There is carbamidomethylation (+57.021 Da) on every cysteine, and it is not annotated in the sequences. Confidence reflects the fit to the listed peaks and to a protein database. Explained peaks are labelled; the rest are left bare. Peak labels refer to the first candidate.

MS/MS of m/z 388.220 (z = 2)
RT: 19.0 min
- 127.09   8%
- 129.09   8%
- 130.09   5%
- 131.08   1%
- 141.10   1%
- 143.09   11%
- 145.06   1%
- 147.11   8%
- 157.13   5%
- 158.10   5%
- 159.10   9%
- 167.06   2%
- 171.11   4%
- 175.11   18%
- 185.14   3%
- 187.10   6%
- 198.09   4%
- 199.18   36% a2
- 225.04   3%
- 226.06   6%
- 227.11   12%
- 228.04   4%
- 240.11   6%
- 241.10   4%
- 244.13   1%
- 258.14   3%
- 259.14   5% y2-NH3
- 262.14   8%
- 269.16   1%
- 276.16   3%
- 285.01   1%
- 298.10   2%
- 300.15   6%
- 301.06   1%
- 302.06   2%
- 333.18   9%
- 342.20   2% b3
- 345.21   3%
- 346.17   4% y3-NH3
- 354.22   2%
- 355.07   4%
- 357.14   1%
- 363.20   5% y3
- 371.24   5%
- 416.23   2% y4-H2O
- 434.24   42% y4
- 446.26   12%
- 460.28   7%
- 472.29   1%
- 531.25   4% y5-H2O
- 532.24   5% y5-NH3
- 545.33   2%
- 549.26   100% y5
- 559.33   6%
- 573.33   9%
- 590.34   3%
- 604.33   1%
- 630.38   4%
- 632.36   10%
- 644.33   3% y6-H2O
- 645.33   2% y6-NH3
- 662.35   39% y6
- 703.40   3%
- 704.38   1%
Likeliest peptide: ILDASTR
How sure: 98%
Chemical formula: C32H58N10O12; Calculated monoisotopic mass: 774.4236 Da; Intensity explained: 50%; Bonds covered: 4 of 6; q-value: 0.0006; From protein: Small ribosomal subunit protein uS10 (rpsJ, Q57CQ7); Location: 17-23; Species: Brucella abortus; Observed mass: 774.425 Da

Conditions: The sample analysed here came from Brucella abortus. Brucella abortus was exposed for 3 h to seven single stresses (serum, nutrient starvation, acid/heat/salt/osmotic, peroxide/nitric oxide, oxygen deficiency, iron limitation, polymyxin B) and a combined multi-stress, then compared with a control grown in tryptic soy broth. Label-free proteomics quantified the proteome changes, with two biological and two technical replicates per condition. Sample conditions: strain: 104-M; material: cells. The protease here was trypsin. Instrument: Q Exactive.